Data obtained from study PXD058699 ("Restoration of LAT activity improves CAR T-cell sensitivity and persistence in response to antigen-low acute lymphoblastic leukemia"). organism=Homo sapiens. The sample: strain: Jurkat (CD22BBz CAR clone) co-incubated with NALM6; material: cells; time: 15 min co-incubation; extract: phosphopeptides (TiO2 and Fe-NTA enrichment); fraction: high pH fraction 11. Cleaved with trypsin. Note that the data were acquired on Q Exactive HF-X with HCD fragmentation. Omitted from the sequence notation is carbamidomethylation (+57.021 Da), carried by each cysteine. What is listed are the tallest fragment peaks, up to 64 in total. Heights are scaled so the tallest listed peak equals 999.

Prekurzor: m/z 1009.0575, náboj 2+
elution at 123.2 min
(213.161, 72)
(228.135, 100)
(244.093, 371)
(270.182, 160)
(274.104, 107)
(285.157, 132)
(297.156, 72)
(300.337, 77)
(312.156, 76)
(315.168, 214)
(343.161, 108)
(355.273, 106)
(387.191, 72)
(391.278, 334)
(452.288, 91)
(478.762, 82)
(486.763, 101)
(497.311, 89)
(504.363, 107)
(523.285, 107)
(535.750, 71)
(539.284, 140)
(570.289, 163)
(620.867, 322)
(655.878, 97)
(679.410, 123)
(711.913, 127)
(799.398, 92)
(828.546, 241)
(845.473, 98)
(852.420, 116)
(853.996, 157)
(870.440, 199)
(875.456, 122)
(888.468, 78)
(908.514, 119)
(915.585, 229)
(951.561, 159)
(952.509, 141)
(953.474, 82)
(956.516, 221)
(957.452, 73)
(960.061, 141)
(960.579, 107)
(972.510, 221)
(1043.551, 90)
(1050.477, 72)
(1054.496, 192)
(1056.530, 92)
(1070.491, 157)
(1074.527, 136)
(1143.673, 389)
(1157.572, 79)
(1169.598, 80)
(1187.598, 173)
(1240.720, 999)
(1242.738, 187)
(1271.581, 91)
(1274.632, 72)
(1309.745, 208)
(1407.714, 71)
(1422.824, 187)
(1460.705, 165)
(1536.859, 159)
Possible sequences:
1. LVGLNLS[Phospho]PPMSPVQLPLR[Label:13C(6)] (high)
Precursor error: +3.3 ppm | Share of listed intensity explained: 47% | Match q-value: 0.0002 | Source protein: Spindle and centriole-associated protein 1 (SPICE1, Q8N0Z3) | Protein positions: 754-771 | Protein's organism: Homo sapiens | Observed mass: 2016.100 Da
Peak identities: y3 +PLR[Label:13C(6)] (391.28) | y4 +L (504.36) | y7 +PVQ (828.55) | y8 +S (915.59) | y10 +PM (1143.67) | y11 +P (1240.72) | y11++ (620.87) | y12 +S[Phospho] (1407.71) | y17++ (952.51) | b2 +LV (213.16) | b3 +G (270.18) | b5 +LN (497.31) | y12-H3PO4 (1309.75) | y13-H3PO4 (1422.82) | y13-H3PO4++ (711.91) | y14-H3PO4 (1536.86) | y16-H3PO4++ (854.00) | b7-H3PO4 (679.41) | precursor-H3PO4++ (960.06) | internal LN (228.14) | internal GLN (285.16) | internal QLPL (452.29)